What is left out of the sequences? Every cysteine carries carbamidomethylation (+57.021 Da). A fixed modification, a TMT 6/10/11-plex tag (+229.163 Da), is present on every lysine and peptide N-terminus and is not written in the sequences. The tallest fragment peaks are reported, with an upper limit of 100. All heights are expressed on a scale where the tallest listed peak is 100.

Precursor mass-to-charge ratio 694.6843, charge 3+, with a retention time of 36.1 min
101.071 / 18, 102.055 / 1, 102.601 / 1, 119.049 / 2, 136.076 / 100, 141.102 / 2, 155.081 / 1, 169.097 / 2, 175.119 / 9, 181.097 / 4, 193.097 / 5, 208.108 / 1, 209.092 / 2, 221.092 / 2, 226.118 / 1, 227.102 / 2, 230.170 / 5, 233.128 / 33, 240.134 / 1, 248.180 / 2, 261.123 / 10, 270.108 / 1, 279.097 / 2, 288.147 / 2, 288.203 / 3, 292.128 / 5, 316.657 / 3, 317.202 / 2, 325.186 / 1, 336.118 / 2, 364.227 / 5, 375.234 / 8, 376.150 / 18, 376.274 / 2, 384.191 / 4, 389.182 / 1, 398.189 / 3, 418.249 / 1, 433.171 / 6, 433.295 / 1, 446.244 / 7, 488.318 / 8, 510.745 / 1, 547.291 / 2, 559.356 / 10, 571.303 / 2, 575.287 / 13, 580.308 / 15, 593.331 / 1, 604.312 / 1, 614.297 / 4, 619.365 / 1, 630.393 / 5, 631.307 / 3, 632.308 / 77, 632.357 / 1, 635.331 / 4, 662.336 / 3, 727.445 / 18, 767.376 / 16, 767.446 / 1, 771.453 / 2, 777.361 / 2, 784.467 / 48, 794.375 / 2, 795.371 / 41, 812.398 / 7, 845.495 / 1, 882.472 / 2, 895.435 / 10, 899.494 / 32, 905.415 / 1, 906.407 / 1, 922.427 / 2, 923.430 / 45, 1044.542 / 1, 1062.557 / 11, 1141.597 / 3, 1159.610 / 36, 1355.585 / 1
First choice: SEEGYQPYDGPAALSLR - 99%
PTMs: only the fixed ones
Molecular formula: C89[13C]4H141N22[15N]O31
Calculated monoisotopic mass: 2081.0268 Da
Intensity explained: 92%
Backbone bonds with an ion: 16 of 16
Organism: Oceanidesulfovibrio marinus
Neutral mass: 2081.031 Da
Annotation: {"175.119": "y1", "288.203": "y2", "375.234": "y3", "488.318": "y4", "559.356": "y5", "630.393": "y6", "727.445": "y7", "364.227": "y7 2+", "784.467": "y8", "899.494": "y9", "1062.557": "y10", "1159.610": "y11", "580.308": "y11 2+", "317.202": "b1", "446.244": "b2", "575.287": "b3", "632.308": "b4", "795.371": "b5", "923.430": "b6", "1355.585": "b10", "767.446": "y8-NH3", "882.472": "y9-NH3", "1044.542": "y10-H2O", "1141.597": "y11-H2O", "571.303": "y11-H2O 2+", "635.331": "y12-H2O 2+", "614.297": "b4-H2O", "777.361": "b5-H2O", "905.415": "b6-H2O", "906.407": "b6-NH3", "418.249": "a2", "547.291": "a3", "604.312": "a4", "767.376": "a5", "895.435": "a6", "141.102": "internal PA-CO", "155.081": "internal GP", "169.097": "internal PA", "193.097": "internal GY-CO", "221.092": "internal GY", "226.118": "internal QP", "233.128": "internal PY-CO", "240.134": "internal PAA", "261.123": "internal PY", "270.108": "internal DGP", "279.097": "internal YD", "292.128": "internal YQ", "336.118": "internal YDG", "376.150": "internal PYD", "389.182": "internal YQP", "433.171": "internal PYDG", "101.071": "Q immonium", "102.055": "E immonium", "136.076": "Y immonium", "230.170": "cleaved tag"}

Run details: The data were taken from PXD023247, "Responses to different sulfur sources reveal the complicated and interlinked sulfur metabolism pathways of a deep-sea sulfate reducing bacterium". Organism: Oceanidesulfovibrio marinus. The sample: run type: fraction series; strain: CS1; material: cells. The digestion used trypsin. Run on Q Exactive Plus, fragmented with HCD.